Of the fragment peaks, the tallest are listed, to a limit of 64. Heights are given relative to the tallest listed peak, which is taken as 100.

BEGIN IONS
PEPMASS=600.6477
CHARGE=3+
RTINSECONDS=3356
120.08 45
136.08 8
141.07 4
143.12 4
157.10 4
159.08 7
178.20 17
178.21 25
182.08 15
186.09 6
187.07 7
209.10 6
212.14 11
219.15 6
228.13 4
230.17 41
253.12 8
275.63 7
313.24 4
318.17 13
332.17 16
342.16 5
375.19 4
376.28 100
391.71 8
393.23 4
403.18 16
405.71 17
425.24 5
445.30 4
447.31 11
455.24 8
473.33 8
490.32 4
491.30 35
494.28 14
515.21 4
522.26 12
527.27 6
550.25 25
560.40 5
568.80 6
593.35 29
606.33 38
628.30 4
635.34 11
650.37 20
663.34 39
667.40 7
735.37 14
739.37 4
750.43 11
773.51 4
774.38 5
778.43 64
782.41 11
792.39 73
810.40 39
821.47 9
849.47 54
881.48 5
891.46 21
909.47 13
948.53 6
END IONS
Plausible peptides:
  AHGHFLFVVGEDDK(tmt) - 99%
Modifications: a TMT 6/10/11-plex tag on K14
Molecular formula: C80[13C]4H123N20[15N]O23
Calculated mass: 1798.9205 Da
Precursor error: +0.4 ppm
Explained intensity: 60%
Bond coverage: 11 of 13
Protein's organism: Mus musculus
Residues whose order the peaks leave open: A1-H2, G3-H4
Peak assignments:
120.08 → Imm-F
157.10 → internal VG
159.08 → internal GE-CO
187.07 → internal GE
209.10 → b2
230.17 → tag ion
275.63 → b5++
332.17 → b6++
342.16 → internal GHF
375.19 → a4
376.28 → y1
403.18 → b4
405.71 → b7++
455.24 → b8++
491.30 → y2
522.26 → a5
550.25 → b5
606.33 → y3
635.34 → a6
663.34 → b6
735.37 → y4
774.38 → y5-H2O
782.41 → a7
792.39 → y5
810.40 → b7
881.48 → a8
891.46 → y6
909.47 → b8

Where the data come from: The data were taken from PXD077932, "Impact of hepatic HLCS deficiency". Organism: Mus musculus. Sample details: run type: fraction series; material: liver; genotype: Hlcs floxed; time: 24 h fasted; tmt mix: eGFP-injected control and iCre-injected Hlcs liver knockout; fraction: 14. Digestion of the proteins employed trypsin. Fragmentation was carried out by HCD, with Orbitrap Fusion Lumos as the instrument.